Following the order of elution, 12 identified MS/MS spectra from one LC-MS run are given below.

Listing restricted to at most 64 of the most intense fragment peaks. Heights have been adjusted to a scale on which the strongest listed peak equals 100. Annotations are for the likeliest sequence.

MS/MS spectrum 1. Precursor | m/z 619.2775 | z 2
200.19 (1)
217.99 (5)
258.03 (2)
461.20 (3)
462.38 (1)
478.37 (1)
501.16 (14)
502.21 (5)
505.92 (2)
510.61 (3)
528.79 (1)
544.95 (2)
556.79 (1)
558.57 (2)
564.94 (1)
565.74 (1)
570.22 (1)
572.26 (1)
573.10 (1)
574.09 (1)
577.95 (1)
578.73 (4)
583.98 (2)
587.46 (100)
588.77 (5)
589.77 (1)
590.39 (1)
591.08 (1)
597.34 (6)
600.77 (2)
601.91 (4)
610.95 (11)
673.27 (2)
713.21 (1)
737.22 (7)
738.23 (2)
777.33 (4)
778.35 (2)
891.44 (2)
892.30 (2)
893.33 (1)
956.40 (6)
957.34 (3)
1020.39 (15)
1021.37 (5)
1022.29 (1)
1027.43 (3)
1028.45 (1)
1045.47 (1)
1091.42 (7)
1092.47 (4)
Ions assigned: 217.99 (y_2 +AK), 461.20 (y_4 +NE), 737.22 (y_6 +M(ox)E), 501.16 (b_4), 777.33 (b_6 +M(ox)E), 1020.39 (b_8 +NE), 1091.42 (b_9 +A), 610.95 (parent-NH3^2), 502.21 (b_4+i), 738.23 (y_6+i), 778.35 (b_6+i), 1021.37 (b_8+i), 1092.47 (b_9+i)
Peptide: TRQDM(ox)ENEAK
Certainty: 99%
Modifications: oxidation on M5; Error: -0.0 ppm; Matched intensity: 32%; Bonds covered: 4 of 9; Organism: Thermaerobacillus caldiproteolyticus; Residues whose order the peaks leave open: T1-D4, M5-E6, N7-E8

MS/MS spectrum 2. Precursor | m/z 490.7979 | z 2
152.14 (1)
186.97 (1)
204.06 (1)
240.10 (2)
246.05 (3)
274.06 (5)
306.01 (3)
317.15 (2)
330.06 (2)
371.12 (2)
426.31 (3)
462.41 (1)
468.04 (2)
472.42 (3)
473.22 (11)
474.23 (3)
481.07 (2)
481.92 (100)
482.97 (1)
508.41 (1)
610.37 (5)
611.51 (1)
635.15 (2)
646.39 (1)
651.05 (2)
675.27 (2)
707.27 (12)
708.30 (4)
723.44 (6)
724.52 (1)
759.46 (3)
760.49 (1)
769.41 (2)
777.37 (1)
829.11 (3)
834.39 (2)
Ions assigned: 317.15 (y_3 +IGK), 473.22 (y_5 +GV), 610.37 (y_6 +H), 723.44 (y_7 +L), 426.31 (y_8^2 +K), 759.46 (b_7-H2O), 481.92 (parent-H2O^2), 474.23 (y_5+i), 611.51 (y_6+i), 724.52 (y_7+i), 760.49 (b_7-H2O+i)
Peptide: EKLHGVIGK
Certainty: 99%
Modifications: none; Error: -0.2 ppm; Matched intensity: 69%; Bonds covered: 5 of 8; Organism: Thermaerobacillus caldiproteolyticus; Residues whose order the peaks leave open: G5-V6, I7-K9

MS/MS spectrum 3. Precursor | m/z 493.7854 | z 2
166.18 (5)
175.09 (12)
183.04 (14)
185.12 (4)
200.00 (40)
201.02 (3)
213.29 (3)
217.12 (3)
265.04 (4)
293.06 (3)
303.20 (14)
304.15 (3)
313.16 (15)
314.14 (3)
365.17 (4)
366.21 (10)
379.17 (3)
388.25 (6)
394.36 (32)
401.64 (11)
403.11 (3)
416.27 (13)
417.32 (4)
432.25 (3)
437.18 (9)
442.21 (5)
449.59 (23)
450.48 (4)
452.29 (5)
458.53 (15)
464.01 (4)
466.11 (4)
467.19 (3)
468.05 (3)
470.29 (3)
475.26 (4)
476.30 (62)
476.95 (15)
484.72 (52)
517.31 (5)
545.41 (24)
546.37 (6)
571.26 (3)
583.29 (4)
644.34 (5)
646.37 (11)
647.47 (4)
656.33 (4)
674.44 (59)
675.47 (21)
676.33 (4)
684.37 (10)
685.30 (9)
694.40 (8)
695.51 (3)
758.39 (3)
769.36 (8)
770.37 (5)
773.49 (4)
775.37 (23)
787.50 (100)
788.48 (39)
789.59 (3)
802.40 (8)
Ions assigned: 175.09 (y_1 +R), 303.20 (y_2 +K), 416.27 (y_3 +L), 545.41 (y_4 +E), 674.44 (y_5 +E), 787.50 (y_6 +L), 394.36 (y_6^2), 458.53 (y_7^2 +Q), 200.00 (b_2 +AQ), 313.16 (b_3 +L), 442.21 (b_4 +E), 571.26 (b_5 +E), 684.37 (b_6 +L), 769.36 (y_6-H2O), 183.04 (b_2-NH3), 484.72 (parent-H2O^2), 417.32 (y_3+i), 546.37 (y_4+i), 675.47 (y_5+i), 788.48 (y_6+i)
Peptide: AQLEELKR
Certainty: 99%
Modifications: none; Error: +0.6 ppm; Matched intensity: 61%; Bonds covered: 7 of 7; Organism: Thermaerobacillus caldiproteolyticus; Residues whose order the peaks leave open: none

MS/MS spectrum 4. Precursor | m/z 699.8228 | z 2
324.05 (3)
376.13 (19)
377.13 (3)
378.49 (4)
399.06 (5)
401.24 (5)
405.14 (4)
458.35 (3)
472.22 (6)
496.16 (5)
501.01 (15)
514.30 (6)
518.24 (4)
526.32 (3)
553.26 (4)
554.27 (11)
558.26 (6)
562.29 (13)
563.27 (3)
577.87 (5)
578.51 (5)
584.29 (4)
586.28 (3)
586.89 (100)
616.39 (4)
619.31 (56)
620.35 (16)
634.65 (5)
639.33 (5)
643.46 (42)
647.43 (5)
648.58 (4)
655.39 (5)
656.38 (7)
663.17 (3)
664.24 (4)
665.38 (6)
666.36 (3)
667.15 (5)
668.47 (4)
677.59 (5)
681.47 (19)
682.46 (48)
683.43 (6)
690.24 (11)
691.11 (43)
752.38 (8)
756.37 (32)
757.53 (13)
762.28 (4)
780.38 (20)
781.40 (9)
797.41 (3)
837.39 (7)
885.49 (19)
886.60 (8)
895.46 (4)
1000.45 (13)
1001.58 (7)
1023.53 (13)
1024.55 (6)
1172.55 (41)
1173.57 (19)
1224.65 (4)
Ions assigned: 376.13 (y_3 +SNR), 562.29 (y_4 +W), 619.31 (y_5 +G), 756.37 (y_6 +H), 885.49 (y_7 +E), 1000.45 (y_8 +D), 501.01 (y_8^2), 558.26 (y_9^2 +D), 1172.55 (y_10 +G), 586.89 (y_10^2), 514.30 (b_5), 780.38 (b_7 +EH), 837.39 (b_8 +G), 1023.53 (b_9 +W), 1224.65 (b_11 +SN), 762.28 (b_7-H2O), 752.38 (a_7), 643.46 (y_11^2 or b_6), 691.11 (parent-H2O^2), 377.13 (y_3+i), 563.27 (y_4+i), 620.35 (y_5+i), 757.53 (y_6+i), 781.40 (b_7+i), 886.60 (y_7+i), 1001.58 (y_8+i), 1024.55 (b_9+i), 1173.57 (y_10+i)
Peptide: LIGDDEHGWSNR
Certainty: 99%
Modifications: none; Error: -1.0 ppm; Matched intensity: 70%; Bonds covered: 9 of 11; Organism: Thermaerobacillus caldiproteolyticus; Residues whose order the peaks leave open: S10-N11

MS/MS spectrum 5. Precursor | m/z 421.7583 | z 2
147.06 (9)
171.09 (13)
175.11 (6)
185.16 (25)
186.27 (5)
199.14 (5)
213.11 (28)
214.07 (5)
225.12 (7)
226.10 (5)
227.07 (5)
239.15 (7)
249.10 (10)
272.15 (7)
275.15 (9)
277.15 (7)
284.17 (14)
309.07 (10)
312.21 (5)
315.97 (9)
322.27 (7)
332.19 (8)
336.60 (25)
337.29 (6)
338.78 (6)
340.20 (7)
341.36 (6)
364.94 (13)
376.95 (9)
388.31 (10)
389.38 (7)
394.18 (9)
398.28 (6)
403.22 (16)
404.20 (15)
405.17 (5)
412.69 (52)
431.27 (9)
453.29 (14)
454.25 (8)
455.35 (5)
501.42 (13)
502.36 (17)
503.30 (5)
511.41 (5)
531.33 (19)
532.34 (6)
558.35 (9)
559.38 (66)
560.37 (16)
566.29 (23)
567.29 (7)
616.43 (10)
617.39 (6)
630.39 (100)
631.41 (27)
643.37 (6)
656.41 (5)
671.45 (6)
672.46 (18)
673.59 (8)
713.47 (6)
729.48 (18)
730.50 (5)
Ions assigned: 147.06 (y_1 +K), 275.15 (y_3 +GA), 332.19 (y_4 +G), 431.27 (y_5 +V), 502.36 (y_6 +A), 559.38 (y_7 +G), 672.46 (y_8 +I), 729.48 (y_9 +G), 171.09 (b_2 +LG), 284.17 (b_3 +I), 511.41 (b_6 +GAV), 412.69 (parent-H2O^2), 503.30 (y_6+i), 560.37 (y_7+i), 673.59 (y_8+i), 730.50 (y_9+i)
Peptide: LGIGAVGGAK
Certainty: 99%
Modifications: none; Error: -0.1 ppm; Matched intensity: 32%; Bonds covered: 8 of 9; Organism: Thermaerobacillus caldiproteolyticus; Residues whose order the peaks leave open: G8-A9

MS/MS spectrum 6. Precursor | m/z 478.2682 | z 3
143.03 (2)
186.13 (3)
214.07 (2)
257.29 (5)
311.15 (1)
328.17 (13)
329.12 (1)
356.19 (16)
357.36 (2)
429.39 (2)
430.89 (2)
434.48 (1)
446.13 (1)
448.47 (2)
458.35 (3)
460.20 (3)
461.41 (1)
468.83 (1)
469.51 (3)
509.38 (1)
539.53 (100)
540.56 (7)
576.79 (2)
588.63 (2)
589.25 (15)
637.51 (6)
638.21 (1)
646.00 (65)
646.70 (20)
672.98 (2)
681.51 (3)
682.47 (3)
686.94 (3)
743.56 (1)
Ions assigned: 539.53 (y_9^2), 589.25 (y_10^2 +V), 646.00 (y_11^2 +N), 681.51 (y_12^2 +A), 143.03 (b_2 +AA), 257.29 (b_3 +N), 328.17 (a_4), 356.19 (b_4 or y_3-H2O)
Peptide: AANVPQELHVNIK
Certainty: 90%
Modifications: none; Error: -0.4 ppm; Matched intensity: 74%; Bonds covered: 4 of 12; Organism: Thermaerobacillus caldiproteolyticus; Residues whose order the peaks leave open: P5-K13

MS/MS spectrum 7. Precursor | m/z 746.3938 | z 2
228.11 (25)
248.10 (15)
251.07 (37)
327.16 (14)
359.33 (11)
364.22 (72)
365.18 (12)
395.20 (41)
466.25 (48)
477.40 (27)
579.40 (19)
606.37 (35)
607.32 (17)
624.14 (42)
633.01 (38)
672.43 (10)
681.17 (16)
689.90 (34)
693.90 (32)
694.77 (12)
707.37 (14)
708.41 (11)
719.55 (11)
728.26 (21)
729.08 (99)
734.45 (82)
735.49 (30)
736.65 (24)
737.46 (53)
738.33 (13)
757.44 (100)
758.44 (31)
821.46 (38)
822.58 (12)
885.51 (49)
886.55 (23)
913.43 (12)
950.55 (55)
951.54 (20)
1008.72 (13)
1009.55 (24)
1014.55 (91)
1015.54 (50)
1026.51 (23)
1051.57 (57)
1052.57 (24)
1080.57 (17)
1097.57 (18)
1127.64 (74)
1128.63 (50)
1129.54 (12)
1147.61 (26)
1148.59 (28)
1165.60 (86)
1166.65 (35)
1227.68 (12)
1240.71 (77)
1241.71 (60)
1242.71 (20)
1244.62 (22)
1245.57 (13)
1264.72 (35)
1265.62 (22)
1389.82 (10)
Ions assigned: 248.10 (y_2 +TK), 395.20 (y_3 +F), 466.25 (y_4 +A), 579.40 (y_5 +I), 707.37 (y_6 +Q), 821.46 (y_7 +N), 950.55 (y_8 +E), 1051.57 (y_9 +T), 1165.60 (y_10 +N), 1264.72 (y_11 +V), 633.01 (y_11^2), 689.90 (y_12^2 +N), 228.11 (b_2 +IN), 327.16 (b_3 +V), 913.43 (b_8), 1026.51 (b_9 +I), 1097.57 (b_10 +A), 1244.62 (b_11 +F), 1147.61 (y_10-H2O), 1148.59 (y_10-NH3), 1009.55 (b_9-NH3), 1080.57 (b_10-NH3), 1227.68 (b_11-NH3), 737.46 (parent-H2O^2), 822.58 (y_7+i), 951.54 (y_8+i), 1052.57 (y_9+i), 1166.65 (y_10+i), 1245.57 (b_11+i), 1265.62 (y_11+i)
Peptide: INVNTENQIAFTK
Certainty: 99%
Modifications: none; Error: +0.1 ppm; Matched intensity: 41%; Bonds covered: 11 of 12; Organism: Thermaerobacillus caldiproteolyticus; Residues whose order the peaks leave open: T12-K13

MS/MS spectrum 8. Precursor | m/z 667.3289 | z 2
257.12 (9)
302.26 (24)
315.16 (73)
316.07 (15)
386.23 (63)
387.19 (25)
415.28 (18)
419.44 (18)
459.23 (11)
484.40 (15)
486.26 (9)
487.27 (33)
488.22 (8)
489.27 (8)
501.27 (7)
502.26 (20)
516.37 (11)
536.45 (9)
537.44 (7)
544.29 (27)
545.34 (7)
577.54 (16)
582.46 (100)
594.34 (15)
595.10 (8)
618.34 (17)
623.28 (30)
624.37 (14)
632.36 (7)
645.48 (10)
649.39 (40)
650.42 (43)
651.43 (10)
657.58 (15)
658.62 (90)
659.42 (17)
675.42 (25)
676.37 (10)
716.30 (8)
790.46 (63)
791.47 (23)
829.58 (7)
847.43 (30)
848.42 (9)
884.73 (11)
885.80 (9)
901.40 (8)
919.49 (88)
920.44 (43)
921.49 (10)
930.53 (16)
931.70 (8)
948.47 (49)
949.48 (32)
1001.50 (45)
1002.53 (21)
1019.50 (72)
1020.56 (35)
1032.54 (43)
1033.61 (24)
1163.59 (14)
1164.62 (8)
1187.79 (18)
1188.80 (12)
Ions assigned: 315.16 (y_3 +PAK), 386.23 (y_4 +A), 487.27 (y_5 +T), 618.34 (y_6 +M), 675.42 (y_7 +G), 790.46 (y_8 +D), 919.49 (y_9 +E), 1032.54 (y_10 +L), 1163.59 (y_11 +M), 582.46 (y_11^2), 302.26 (b_3 +GIM), 415.28 (b_4 +L), 544.29 (b_5 +E), 716.30 (b_7 +DG), 847.43 (b_8 +M), 948.47 (b_9 +T), 1019.50 (b_10 +A), 901.40 (y_9-H2O), 829.58 (b_8-H2O), 930.53 (b_9-H2O), 1001.50 (b_10-H2O), 516.37 (a_5), 658.62 (parent-H2O^2), 488.22 (y_5+i), 545.34 (b_5+i), 676.37 (y_7+i), 791.47 (y_8+i), 848.42 (b_8+i), 920.44 (y_9+i), 931.70 (b_9-H2O+i), 949.48 (b_9+i), 1002.53 (b_10-H2O+i), 1020.56 (b_10+i), 1033.61 (y_10+i), 1164.62 (y_11+i)
Peptide: GIMLEDGMTAPAK
Certainty: 99%
Modifications: none; Error: +1.1 ppm; Matched intensity: 72%; Bonds covered: 9 of 12; Organism: Thermaerobacillus caldiproteolyticus; Residues whose order the peaks leave open: G1-I2, P11-K13

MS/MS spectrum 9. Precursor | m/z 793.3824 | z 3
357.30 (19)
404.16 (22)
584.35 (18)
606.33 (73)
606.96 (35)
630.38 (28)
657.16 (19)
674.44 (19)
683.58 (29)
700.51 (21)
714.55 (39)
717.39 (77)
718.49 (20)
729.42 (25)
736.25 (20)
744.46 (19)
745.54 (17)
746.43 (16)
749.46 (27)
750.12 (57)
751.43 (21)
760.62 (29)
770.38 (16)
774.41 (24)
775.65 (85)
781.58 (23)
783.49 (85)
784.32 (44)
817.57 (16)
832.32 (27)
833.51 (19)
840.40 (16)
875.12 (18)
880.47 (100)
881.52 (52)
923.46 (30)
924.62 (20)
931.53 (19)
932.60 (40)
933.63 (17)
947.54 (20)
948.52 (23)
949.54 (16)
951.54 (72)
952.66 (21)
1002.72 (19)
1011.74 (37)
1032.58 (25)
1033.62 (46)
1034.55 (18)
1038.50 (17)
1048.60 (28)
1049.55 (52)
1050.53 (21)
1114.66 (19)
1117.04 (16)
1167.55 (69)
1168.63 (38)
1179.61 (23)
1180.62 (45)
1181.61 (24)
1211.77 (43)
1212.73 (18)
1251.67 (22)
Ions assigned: 357.30 (y_3 +PIK), 630.38 (y_6 +DGT), 717.39 (y_7 +S), 880.47 (y_8 +Y), 951.54 (y_9 +A), 1114.66 (y_10 +Y), 1211.77 (y_11 +P), 606.33 (y_11^2), 923.46 (b_8), 1038.50 (b_9 +D), 1167.55 (b_10 +E), 584.35 (b_10^2), 714.55 (b_12^2 +PY), 750.12 (b_13^2 +A), 875.12 (b_15^2 +YS), 932.60 (b_16^2 +D), 1011.74 (b_18^2 +GT), 1002.72 (y_18^2 or b_18-H2O^2), 718.49 (y_7+i), 881.52 (y_8+i), 924.62 (b_8+i), 952.66 (y_9+i), 1168.63 (b_10+i), 1212.73 (y_11+i)
Peptide: WSTAHQLVDEPYAYSDGTPIK
Certainty: 99%
Modifications: none; Error: +1.1 ppm; Matched intensity: 46%; Bonds covered: 10 of 20; Organism: Thermaerobacillus caldiproteolyticus; Residues whose order the peaks leave open: W1-V8, G17-T18, P19-K21

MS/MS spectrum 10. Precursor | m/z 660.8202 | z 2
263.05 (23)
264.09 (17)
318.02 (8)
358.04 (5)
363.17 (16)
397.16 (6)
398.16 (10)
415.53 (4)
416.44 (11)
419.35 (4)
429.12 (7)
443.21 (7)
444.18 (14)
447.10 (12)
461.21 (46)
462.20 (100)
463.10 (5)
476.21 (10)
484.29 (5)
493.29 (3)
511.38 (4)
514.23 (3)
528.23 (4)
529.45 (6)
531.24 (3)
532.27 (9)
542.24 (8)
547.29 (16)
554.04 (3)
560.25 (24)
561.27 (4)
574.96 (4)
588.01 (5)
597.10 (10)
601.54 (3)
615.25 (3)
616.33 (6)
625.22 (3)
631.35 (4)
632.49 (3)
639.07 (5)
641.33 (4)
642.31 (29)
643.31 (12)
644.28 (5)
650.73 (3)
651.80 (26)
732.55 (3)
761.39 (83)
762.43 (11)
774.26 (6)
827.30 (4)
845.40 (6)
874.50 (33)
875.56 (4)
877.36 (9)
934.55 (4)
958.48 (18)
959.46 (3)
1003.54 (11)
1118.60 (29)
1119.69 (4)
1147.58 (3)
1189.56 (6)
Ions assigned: 363.17 (y_3 +SEK), 476.21 (y_4 +L), 547.29 (y_5 +A), 761.39 (y_7 +VD), 874.50 (y_8 +I), 1003.54 (y_9 +E), 1118.60 (y_10 +D), 1189.56 (y_11 +A), 318.02 (b_3 +MAD), 447.10 (b_4 +E), 560.25 (b_5 +I), 774.26 (b_7 +VD), 845.40 (b_8 +A), 958.48 (b_9 +L), 429.12 (b_4-H2O), 542.24 (b_5-H2O), 641.33 (b_6-H2O), 827.30 (b_8-H2O), 532.27 (a_5), 631.35 (a_6), 651.80 (parent-H2O^2), 561.27 (b_5+i), 762.43 (y_7+i), 875.56 (y_8+i), 959.46 (b_9+i), 1119.69 (y_10+i)
Peptide: MADEIVDALSEK
Certainty: 99%
Modifications: none; Error: -1.5 ppm; Matched intensity: 48%; Bonds covered: 8 of 11; Organism: Thermaerobacillus caldiproteolyticus; Residues whose order the peaks leave open: V6-D7, S10-K12

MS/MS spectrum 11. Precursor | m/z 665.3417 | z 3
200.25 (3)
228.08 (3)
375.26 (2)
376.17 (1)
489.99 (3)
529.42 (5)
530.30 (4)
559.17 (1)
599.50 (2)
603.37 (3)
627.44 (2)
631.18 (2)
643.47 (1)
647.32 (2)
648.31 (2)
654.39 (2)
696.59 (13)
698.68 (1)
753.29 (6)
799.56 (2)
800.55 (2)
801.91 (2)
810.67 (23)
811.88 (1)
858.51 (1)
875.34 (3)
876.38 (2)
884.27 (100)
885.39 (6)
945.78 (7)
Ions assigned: 599.50 (y_5), 489.99 (y_8^2 +HQN), 696.59 (y_12^2), 753.29 (y_13^2 +L), 810.67 (y_14^2 +D), 884.27 (y_15^2 +F), 627.44 (y_16^3 +L), 228.08 (b_2 +NL), 375.26 (b_3 +F), 200.25 (a_2)
Peptide: NLFDLADLNHQNPVIDR
Certainty: 90%
Modifications: none; Error: +0.8 ppm; Matched intensity: 76%; Bonds covered: 7 of 16; Residues whose order the peaks leave open: A6-N9, H10-N12, P13-R17

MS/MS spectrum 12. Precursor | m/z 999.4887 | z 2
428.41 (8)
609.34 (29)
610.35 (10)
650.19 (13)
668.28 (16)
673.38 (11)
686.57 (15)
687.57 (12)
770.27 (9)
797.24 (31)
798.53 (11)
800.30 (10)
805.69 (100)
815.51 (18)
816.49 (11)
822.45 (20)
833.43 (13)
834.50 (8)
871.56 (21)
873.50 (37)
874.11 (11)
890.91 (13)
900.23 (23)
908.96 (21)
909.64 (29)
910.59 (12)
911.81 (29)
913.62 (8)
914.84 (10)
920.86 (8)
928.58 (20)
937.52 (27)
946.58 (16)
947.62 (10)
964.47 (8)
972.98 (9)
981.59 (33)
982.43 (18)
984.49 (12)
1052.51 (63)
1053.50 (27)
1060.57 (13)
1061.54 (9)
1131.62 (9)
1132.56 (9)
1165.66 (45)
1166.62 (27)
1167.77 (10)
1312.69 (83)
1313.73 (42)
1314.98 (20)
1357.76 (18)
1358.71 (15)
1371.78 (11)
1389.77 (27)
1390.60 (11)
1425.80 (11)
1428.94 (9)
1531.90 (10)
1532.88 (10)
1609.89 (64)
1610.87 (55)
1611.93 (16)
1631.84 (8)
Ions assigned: 609.34 (y_5), 822.45 (y_7 +NV), 937.52 (y_8 +D), 1052.51 (y_9 +D), 1165.66 (y_10 +I), 1312.69 (y_11 +F), 1425.80 (y_12 +L), 1609.89 (y_14 +PS), 805.69 (y_14^2), 920.86 (y_16^2 +TE), 833.43 (b_8), 946.58 (b_9 +I), 1389.77 (b_13), 873.50 (b_16^2 +KLD), 908.96 (b_17^2 +A), 668.28 (b_7-H2O), 815.51 (b_8-H2O), 928.58 (b_9-H2O), 1371.78 (b_13-H2O), 610.35 (y_5+i), 816.49 (b_8-H2O+i), 834.50 (b_8+i), 947.62 (b_9+i), 1053.50 (y_9+i), 1166.62 (y_10+i), 1313.73 (y_11+i), 1390.60 (b_13+i), 1610.87 (y_14+i)
Peptide: ASTEPSLFIDDNVKLDAY
Certainty: 99%
Modifications: none; Error: -0.1 ppm; Matched intensity: 62%; Bonds covered: 11 of 17; Organism: Thermaerobacillus caldiproteolyticus; Residues whose order the peaks leave open: A1-S2, T3-E4, P5-S6, N12-V13, K14-D16

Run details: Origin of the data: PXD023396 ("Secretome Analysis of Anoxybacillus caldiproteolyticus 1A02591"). The biological material was derived from Thermaerobacillus caldiproteolyticus. Secreted proteases of a thermophilic deep-sea hydrothermal vent bacterium were surveyed to understand its role in organic nitrogen degradation. The strain was grown in casein medium and the culture supernatant proteome was analysed in a single run. Experimental condition: strain: 1A02591; material: culture supernatant (secretome); medium: casein medium (0.3% casein, 0.2% yeast extract, artificial seawater, pH 7.5); time: 12 h growth at 55°C; extract: TCA/acetone precipitated proteins, trypsin digest; genome: JAEILW000000000. The protein sample was treated with trypsin for digestion. Data were collected with CID fragmentation on LTQ Orbitrap Elite. Low-resolution MS/MS; allow 0.5 m/z on fragment masses.